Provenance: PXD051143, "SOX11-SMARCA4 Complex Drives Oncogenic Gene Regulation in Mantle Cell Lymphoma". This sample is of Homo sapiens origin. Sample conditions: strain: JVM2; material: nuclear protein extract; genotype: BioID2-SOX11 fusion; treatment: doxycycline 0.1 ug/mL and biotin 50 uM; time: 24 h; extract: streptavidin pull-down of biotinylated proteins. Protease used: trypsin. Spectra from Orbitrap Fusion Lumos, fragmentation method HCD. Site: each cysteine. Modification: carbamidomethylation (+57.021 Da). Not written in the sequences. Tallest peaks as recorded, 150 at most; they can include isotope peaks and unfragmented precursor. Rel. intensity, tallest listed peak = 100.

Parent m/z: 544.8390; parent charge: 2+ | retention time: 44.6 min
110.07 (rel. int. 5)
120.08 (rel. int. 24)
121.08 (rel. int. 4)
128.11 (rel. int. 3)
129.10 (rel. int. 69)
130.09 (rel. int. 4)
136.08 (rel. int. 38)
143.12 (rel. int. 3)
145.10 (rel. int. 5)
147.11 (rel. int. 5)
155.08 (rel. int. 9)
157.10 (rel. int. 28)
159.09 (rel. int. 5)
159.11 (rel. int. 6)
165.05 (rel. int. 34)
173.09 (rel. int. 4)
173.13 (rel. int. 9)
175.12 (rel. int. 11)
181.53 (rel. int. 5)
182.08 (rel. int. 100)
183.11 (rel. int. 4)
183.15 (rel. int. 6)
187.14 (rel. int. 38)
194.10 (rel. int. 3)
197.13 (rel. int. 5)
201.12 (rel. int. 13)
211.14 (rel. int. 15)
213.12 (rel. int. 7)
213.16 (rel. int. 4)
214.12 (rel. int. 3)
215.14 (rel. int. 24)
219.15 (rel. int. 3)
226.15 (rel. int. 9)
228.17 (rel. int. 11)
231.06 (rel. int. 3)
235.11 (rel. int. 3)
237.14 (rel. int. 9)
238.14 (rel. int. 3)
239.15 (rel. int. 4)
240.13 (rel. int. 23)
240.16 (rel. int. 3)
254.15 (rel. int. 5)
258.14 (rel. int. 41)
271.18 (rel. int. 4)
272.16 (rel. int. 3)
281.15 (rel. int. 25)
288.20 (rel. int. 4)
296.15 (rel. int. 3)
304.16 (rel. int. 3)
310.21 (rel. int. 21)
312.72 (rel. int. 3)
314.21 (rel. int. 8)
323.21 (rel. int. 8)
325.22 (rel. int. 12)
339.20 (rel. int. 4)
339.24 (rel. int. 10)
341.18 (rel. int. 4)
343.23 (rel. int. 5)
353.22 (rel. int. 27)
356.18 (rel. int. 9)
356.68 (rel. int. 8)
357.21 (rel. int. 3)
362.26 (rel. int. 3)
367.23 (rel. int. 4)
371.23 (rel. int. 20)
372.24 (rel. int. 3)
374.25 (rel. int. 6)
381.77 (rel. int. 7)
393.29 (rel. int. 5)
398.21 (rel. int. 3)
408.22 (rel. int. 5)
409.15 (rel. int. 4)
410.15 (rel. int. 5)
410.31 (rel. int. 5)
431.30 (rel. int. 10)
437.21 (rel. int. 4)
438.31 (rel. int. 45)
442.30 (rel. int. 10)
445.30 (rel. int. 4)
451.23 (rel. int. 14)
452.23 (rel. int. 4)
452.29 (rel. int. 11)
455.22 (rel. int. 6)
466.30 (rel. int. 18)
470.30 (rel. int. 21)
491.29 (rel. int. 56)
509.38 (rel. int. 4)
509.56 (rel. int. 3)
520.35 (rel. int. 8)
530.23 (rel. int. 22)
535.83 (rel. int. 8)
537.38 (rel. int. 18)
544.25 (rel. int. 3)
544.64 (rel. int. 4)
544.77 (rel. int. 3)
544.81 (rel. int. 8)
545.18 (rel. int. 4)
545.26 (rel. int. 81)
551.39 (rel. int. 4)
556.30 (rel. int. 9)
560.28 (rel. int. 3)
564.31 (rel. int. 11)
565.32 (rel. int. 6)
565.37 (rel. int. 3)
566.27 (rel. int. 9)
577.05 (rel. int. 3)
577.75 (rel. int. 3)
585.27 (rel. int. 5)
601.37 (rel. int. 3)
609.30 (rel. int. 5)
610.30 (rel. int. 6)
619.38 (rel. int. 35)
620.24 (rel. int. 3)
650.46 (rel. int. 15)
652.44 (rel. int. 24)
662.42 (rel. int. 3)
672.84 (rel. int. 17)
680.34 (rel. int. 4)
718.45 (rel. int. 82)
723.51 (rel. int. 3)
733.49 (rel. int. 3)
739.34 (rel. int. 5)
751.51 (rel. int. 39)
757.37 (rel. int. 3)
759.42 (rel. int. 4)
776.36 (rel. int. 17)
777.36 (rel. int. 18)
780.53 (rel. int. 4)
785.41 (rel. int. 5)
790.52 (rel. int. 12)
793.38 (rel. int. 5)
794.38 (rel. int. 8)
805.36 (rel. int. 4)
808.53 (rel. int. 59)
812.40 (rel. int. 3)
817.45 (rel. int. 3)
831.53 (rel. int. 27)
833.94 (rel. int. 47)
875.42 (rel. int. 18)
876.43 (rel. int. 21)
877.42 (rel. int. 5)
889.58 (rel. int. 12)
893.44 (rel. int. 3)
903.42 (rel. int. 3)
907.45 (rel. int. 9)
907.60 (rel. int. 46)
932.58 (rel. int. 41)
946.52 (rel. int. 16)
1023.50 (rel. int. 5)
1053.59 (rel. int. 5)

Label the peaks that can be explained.
182.08 → y1 +Y
281.15 → y2 +V
491.29 → y4 +PI
619.38 → y5 +K
718.45 → y6 +V
831.53 → y7 +I
932.58 → y8 +T
157.10 → b2 +GV
258.14 → b3 +T
371.23 → b4 +I
470.30 → b5 +V
808.53 → b8 +KPI
907.60 → b9 +V
240.13 → b3-H2O
353.22 → b4-H2O
452.29 → b5-H2O
790.52 → b8-H2O
889.58 → b9-H2O
445.30 → b9-H2O²⁺
129.10 → a2
343.23 → a4
442.30 → a5
780.53 → a8
535.83 → p-H2O²⁺
173.13 → int VT-CO
183.11 → int VT-H2O
183.15 → int PI-CO
187.14 → int TI-CO
197.13 → int TI-H2O
201.12 → int VT
211.14 → int PI
213.16 → int IV
215.14 → int TI
226.15 → int KP
228.17 → int VK
310.21 → int PIV
314.21 → int VTI
325.22 → int VKP
339.24 → int KPI
438.31 → int IVKP
136.08 → Imm-Y

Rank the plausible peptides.
GVTIVKPIVY
How sure: 0.99

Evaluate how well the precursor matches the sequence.
Calculated m/z 544.8393 implies an error of -0.6 ppm.

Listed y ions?
y1, y2, y4, y5, y6, y7 and y8.

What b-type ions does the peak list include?
b2, b3, b4, b5, b8 and b9.

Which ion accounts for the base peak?
m/z: 182.08 | Ion: y1 | Description: the last residue (Y), charge 1+